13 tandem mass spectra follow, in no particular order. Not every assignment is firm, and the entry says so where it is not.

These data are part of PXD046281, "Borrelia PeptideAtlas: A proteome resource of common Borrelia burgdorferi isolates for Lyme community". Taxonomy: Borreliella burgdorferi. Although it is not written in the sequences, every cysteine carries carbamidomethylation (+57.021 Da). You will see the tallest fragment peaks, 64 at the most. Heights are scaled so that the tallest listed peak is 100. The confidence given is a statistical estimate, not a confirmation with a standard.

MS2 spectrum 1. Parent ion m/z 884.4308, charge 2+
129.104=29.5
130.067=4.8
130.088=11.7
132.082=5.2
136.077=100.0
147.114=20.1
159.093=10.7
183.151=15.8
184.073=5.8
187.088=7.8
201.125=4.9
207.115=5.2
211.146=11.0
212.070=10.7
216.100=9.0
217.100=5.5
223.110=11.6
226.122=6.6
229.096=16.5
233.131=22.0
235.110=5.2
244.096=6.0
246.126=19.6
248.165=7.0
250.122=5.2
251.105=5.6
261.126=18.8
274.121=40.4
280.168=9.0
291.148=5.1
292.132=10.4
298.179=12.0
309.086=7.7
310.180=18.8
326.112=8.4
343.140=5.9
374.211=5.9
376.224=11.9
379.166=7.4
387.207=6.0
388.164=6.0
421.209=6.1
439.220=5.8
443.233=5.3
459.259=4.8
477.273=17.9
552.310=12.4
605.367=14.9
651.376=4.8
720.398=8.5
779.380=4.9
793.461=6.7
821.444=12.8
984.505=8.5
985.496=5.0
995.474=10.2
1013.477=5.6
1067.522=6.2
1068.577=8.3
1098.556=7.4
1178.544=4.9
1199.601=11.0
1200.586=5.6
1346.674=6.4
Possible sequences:
- NNNEN[+0.9840]LFQAAVLEYK (high)
- NNNENLFQAAVLEYK selected as M+1 (very low)
The 1 Da shift has two readings: isotope or deamidation.
Elemental formula: C78H118N20O27
Peak assignments (first sequence): 136.077 (immonium Y), 129.104 (y1-H2O), 147.114 (y1), 310.180 (y2), 229.096 (b2), 552.310 (y4), 130.088 (y1-NH3), 212.070 (b2-NH3), 326.112 (b3-NH3), 1068.577 (y9), 793.461 (y7), 421.209 (y3-H2O), 343.140 (b3), 439.220 (y3), 651.376 (y5)

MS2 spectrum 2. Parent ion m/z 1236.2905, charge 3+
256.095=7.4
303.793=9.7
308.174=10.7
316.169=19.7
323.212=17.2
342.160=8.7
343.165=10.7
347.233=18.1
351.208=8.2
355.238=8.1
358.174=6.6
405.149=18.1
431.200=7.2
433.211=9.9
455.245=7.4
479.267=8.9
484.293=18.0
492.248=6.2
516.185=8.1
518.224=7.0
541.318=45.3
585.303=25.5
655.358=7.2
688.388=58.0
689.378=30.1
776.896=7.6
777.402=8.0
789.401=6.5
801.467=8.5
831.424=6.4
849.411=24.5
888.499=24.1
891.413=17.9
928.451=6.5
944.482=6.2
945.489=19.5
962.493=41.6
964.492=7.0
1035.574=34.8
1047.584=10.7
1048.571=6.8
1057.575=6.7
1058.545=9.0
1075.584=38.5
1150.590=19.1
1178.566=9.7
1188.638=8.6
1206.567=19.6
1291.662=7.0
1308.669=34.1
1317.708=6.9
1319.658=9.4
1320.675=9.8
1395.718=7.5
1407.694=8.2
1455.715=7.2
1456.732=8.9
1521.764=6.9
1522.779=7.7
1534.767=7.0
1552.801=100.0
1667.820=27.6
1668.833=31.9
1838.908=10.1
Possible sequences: no reliable match

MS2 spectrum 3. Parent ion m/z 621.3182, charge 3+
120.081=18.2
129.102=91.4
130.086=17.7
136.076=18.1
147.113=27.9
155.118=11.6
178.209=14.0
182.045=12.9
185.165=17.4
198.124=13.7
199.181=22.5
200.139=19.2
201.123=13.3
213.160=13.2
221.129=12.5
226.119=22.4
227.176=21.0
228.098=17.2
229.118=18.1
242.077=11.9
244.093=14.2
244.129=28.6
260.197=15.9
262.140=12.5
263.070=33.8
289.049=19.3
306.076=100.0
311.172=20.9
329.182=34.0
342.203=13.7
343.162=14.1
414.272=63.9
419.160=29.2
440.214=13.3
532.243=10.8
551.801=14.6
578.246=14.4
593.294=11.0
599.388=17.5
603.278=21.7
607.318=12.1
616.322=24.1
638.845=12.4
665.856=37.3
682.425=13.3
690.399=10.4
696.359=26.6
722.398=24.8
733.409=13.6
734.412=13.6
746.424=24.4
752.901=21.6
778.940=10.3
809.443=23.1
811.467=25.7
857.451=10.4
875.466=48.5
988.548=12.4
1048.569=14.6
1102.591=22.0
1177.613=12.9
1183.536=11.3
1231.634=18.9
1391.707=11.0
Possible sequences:
- [+42.0106]-DM[+15.9949]LLVENIEM[+15.9949]GKPGLK selected as M+1 (very high)
Elemental formula: C80H137N19O27S2
Peak assignments: 129.102 (y1-H2O), 414.272 (y4), 875.466 (y8), 665.856 (y12++), 147.113 (y1), 811.467 (y8-CH4SO), 722.398 (y13++), 746.424 (y7), 616.322 (y11++), 1102.591 (y10), 1231.634 (y11), 130.086 (y1-NH3), 599.388 (y6), 260.197 (y2), 551.801 (y10++), 343.162 (int VEN), 342.203 (int LVE), 682.425 (y7-CH4SO), 988.548 (y9), 607.318 (y11-H2O++), 690.399 (y13-CH4SO++), 857.451 (y8-H2O), 778.940 (y14++)

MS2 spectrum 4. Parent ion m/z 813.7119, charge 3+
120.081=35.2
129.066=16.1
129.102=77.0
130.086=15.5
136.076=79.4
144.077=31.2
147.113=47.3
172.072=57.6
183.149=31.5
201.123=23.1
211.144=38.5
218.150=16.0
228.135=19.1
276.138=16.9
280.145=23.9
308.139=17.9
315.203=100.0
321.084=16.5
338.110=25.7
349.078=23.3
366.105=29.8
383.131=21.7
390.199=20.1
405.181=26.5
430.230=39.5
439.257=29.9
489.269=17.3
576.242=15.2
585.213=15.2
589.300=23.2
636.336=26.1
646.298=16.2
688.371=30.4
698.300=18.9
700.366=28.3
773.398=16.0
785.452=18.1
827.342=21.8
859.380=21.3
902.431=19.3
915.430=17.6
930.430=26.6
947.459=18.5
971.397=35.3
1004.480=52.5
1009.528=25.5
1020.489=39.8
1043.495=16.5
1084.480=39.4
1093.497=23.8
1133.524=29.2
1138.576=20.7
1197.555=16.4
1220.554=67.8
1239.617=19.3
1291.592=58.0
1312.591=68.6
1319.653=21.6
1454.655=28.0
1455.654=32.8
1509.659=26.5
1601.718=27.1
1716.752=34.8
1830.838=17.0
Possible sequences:
- [+42.0106]-QNNPLIDFYASEGSSHFVNEK selected as M+1 (very low)
- [+42.0106]-QNN[+0.9840]PLIDFYASEGSSHFVNEK (very low)
- [+42.0106]-QN[+0.9840]NPLIDFYASEGSSHFVNEK (very low)
- [+42.0106]-Q[+0.9840]NNPLIDFYASEGSSHFVNEK (very low)
Peak assignments (first sequence): 136.076 (immonium Y), 129.102 (y1-H2O), 1220.554 (y11), 1291.592 (y12), 1004.480 (y9), 147.113 (y1), 1020.489 (y18++), 120.081 (immonium F), 1716.752 (y15), 1455.654 (y13 isotope), 439.257 (int PLID), 1133.524 (y10), 1454.655 (y13), 1601.718 (y14), 930.430 (y8-NH3), 636.336 (y5), 390.199 (y3), 947.459 (y8), 915.430 (y16++), 489.269 (y4), 646.298 (y12++), 773.398 (y6), 130.086 (y1-NH3)

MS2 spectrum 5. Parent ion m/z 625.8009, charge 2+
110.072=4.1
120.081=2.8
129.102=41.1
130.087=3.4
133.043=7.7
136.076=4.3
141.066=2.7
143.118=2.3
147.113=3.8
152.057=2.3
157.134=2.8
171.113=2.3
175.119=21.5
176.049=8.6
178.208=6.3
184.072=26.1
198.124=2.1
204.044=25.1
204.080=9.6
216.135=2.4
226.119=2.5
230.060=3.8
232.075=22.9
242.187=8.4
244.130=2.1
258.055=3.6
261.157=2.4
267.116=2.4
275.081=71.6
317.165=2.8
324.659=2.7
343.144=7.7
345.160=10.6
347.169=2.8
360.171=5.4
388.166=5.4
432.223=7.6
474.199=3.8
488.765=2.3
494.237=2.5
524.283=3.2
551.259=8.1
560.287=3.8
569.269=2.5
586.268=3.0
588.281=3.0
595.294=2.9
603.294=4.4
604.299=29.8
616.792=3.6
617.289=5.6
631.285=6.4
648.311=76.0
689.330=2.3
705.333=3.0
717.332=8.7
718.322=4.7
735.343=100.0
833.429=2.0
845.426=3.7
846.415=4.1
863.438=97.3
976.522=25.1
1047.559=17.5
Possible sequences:
- [+42.0106]-CAIKSPGFGDR selected as M+1 (high)
Elemental formula: C53H84N16O17S
Peak assignments: 735.343 (y7), 863.438 (y8), 648.311 (y6), 976.522 (y9), 175.119 (y1), 1047.559 (y10), 717.332 (y7-H2O), 242.187 (int IK), 551.259 (y5), 133.043 (immonium C(cam)), 432.223 (y8++), 631.285 (y6-NH3), 617.289 (precursor-NH3++ isotope), 718.322 (y7-NH3), 846.415 (y8-NH3), 474.199 (int PGFGD), 845.426 (y8-H2O), 616.792 (precursor-NH3++), 524.283 (y10++), 347.169 (y3), 120.081 (immonium F), 324.659 (y6++), 494.237 (y4), 216.135 (int KS), 488.765 (y9++), 198.124 (int KS-H2O)

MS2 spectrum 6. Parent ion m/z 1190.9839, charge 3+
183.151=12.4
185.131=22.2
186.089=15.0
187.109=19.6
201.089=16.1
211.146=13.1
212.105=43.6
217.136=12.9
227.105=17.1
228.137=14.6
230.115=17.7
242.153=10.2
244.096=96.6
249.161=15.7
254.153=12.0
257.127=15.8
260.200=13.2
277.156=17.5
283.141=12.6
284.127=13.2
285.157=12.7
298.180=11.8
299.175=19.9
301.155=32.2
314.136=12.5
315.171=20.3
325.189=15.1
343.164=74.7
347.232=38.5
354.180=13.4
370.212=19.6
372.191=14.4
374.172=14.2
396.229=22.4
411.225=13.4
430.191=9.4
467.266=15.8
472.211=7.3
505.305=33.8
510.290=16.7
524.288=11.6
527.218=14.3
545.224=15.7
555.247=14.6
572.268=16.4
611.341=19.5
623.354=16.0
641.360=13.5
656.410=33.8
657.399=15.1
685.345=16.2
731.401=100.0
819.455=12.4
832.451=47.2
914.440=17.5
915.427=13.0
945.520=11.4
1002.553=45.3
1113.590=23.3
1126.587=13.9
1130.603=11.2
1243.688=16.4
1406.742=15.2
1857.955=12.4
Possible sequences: unidentified

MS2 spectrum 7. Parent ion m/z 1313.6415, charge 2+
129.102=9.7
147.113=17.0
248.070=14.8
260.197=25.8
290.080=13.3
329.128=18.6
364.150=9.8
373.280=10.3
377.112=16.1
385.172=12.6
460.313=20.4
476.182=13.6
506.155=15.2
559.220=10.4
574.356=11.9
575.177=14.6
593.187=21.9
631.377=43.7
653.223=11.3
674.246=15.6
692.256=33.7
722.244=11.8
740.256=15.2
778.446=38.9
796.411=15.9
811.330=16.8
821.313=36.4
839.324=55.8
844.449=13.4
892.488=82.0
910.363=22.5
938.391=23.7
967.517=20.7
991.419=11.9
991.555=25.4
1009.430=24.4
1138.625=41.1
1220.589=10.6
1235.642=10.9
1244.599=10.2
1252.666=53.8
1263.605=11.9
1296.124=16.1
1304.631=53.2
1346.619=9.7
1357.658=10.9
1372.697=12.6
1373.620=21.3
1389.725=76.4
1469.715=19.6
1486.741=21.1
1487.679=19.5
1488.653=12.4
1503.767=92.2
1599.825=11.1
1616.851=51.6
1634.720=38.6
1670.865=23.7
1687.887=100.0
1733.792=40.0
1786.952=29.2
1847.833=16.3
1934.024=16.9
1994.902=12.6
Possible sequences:
- VSCETDFVALNHNFVNFGNSLIK selected as M+1 (very high)
Elemental formula: C117H177N31O36S
Peak assignments: 1687.887 (y15), 1503.767 (y13), 892.488 (y8), 1389.725 (y12), 839.324 (b7), 1252.666 (y11), 1304.631 (precursor-NH3++), 1616.851 (y14), 631.377 (y6), 1138.625 (y10), 1733.792 (b15), 778.446 (y7), 1634.720 (b14), 821.313 (b7-H2O), 692.256 (b6), 1786.952 (y16), 260.197 (y2), 991.555 (y9), 1009.430 (b9), 1670.865 (y15-NH3), 938.391 (b8), 1373.620 (b12), 1486.741 (y13-NH3), 967.517 (y17++), 460.313 (y4), 329.128 (b3-H2O), 147.113 (y1), 1934.024 (y17), 811.330 (a7), 1847.833 (b16), 377.112 (int SCE), 674.246 (b6-H2O), 506.155 (int CETD), 248.070 (int SC), 476.182 (b4), 844.449 (y15++), 290.080 (int CE), 1994.902 (b17), 1372.697 (y12-NH3), 574.356 (y5), 991.419 (b9-H2O), 1263.605 (y22++), 1599.825 (y14-NH3), 1235.642 (y11-NH3), 559.220 (b5-H2O), 373.280 (y3), 364.150 (int TDF), 129.102 (y1-H2O)

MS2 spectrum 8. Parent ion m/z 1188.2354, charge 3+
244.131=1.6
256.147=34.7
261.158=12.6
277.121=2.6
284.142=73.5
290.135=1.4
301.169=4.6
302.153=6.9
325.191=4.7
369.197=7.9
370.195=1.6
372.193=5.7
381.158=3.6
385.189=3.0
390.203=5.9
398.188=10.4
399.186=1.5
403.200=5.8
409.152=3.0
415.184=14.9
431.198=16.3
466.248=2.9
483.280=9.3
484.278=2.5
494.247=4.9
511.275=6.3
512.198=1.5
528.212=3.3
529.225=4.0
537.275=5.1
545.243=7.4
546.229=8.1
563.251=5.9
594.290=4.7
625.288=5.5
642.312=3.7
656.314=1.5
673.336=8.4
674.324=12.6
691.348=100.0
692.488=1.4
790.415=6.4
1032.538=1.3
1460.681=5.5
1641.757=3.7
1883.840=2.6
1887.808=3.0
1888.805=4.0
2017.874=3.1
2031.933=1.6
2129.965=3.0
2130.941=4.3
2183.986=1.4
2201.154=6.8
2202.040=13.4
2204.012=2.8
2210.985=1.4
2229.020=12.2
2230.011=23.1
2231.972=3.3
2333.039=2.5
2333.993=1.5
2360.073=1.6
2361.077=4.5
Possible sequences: unidentified

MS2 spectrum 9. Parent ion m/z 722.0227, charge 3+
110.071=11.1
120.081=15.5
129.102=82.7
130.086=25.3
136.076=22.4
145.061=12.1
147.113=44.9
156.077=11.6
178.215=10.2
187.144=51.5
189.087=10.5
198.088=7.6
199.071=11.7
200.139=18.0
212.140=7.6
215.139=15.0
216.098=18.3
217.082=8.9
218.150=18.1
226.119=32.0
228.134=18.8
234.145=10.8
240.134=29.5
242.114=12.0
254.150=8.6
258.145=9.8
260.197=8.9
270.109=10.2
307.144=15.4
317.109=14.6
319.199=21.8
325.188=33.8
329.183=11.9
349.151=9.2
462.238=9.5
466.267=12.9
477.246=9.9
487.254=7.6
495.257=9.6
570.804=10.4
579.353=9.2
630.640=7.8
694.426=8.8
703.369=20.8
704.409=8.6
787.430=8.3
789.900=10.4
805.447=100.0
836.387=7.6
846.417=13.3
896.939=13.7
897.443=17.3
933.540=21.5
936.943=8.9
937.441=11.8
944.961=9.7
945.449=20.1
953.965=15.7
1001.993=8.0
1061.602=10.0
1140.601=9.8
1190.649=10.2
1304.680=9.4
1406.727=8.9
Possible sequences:
- [+42.0106]-TINTNGDTNEQKPEIFTAK selected as M+1 (high)
Elemental formula: C92H147N25O35
Peak assignments: 805.447 (y7), 129.102 (y1-H2O), 147.113 (y1), 130.086 (y1-NH3), 319.199 (y3), 933.540 (y8), 703.369 (y12++), 945.449 (y17-NH3++), 218.150 (y2), 200.139 (y2-H2O), 897.443 (y16++ isotope), 953.965 (y17++), 120.081 (immonium F), 896.939 (y16++), 846.417 (y15++), 466.267 (y4), 329.183 (int INT), 1190.649 (y10), 1061.602 (y9), 944.961 (y17-H2O++), 1304.680 (y11), 579.353 (y5), 787.430 (y7-H2O), 1001.993 (y18-NH3++), 487.254 (int PEIF)

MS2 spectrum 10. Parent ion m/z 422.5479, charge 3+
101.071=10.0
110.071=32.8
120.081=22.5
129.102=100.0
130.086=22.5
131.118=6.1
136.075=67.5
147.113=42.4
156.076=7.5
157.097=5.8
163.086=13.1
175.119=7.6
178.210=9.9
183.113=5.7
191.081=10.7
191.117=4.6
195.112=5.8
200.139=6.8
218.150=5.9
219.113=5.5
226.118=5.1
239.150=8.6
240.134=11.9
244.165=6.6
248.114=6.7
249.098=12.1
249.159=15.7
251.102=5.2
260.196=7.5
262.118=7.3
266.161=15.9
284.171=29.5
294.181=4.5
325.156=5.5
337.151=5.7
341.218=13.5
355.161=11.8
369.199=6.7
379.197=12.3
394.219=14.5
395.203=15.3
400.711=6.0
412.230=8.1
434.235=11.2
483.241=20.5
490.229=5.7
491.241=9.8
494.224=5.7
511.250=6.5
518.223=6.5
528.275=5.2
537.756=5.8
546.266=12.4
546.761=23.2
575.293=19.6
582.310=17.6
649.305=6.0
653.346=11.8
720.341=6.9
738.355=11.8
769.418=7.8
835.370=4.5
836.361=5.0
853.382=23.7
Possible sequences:
- [+42.0106]-LQKDYYQHK selected as M+1 (high)
Elemental formula: C58H85N15O17
Peak assignments: 129.102 (y1-H2O), 136.075 (immonium Y), 147.113 (y1), 110.071 (immonium H), 546.761 (y8-NH3++), 130.086 (y1-NH3), 575.293 (y4), 266.161 (y2-H2O), 395.203 (y3-NH3), 394.219 (y3-H2O), 546.266 (y8-H2O++), 738.355 (y5), 101.071 (immonium Q), 491.241 (b7++), 412.230 (y3)

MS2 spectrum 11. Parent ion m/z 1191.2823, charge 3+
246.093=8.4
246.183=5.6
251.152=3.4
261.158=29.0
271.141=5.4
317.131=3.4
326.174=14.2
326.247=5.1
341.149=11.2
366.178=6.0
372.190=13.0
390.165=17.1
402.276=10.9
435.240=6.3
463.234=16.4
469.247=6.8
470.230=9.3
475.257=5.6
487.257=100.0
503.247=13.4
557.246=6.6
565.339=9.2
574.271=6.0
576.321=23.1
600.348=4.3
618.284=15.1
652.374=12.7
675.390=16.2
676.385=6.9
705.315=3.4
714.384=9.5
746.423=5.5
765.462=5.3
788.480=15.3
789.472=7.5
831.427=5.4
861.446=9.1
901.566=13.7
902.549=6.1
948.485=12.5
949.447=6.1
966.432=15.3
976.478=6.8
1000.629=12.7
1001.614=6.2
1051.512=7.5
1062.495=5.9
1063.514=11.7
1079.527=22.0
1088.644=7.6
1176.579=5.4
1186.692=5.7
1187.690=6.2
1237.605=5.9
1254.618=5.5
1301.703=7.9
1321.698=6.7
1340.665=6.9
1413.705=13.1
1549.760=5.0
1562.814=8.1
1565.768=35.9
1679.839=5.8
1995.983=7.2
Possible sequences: not identified

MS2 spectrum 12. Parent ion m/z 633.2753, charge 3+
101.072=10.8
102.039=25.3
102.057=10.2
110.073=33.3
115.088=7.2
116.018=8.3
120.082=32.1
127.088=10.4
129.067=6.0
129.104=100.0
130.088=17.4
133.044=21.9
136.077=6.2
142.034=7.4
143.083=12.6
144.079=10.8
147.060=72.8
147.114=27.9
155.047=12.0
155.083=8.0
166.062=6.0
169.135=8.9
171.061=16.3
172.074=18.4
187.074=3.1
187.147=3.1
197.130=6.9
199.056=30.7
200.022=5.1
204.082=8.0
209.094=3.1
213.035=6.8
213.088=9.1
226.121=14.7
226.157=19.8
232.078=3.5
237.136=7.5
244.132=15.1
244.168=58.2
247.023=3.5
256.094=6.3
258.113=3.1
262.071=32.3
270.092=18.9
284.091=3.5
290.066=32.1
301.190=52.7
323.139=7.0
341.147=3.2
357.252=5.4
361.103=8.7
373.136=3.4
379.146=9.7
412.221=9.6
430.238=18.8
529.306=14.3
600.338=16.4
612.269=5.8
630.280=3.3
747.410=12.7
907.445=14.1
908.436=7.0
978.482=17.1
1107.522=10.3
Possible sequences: no peptide assigned

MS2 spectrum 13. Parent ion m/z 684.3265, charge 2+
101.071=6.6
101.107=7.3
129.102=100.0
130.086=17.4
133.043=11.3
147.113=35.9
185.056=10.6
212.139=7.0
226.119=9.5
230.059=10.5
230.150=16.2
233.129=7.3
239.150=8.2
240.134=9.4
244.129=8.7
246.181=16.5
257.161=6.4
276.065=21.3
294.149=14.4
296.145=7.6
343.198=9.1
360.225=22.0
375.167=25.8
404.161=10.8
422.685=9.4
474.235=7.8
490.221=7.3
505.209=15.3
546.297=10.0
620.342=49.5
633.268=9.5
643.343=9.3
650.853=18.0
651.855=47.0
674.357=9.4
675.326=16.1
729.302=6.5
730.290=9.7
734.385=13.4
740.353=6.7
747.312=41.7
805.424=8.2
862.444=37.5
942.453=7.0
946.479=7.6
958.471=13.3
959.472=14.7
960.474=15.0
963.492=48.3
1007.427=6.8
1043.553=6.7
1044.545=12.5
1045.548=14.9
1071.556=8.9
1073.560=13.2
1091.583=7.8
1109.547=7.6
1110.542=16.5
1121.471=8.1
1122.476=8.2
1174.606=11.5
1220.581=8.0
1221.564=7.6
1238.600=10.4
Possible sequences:
- CDKTGANPYNVK selected as M+1 (very high)
Elemental formula: C57H91N17O20S
Peak assignments: 129.102 (y1-H2O), 620.342 (y5), 963.492 (y9), 747.312 (b7), 862.444 (y8), 147.113 (y1), 375.167 (int NPY), 360.225 (y3), 276.065 (b2), 130.086 (y1-NH3), 246.181 (y2), 230.150 (int KT), 505.209 (b4), 734.385 (y6), 133.043 (a1), 404.161 (b3), 546.297 (y10++), 730.290 (b7-NH3), 633.268 (b6), 422.685 (b8++), 343.198 (y3-NH3), 244.129 (int DK), 1122.476 (b10 isotope), 805.424 (y7), 1121.471 (b10), 474.235 (int PYNV), 1091.583 (y10), 101.107 (immonium K), 212.139 (int KT-H2O), 1007.427 (b9), 729.302 (b7-H2O)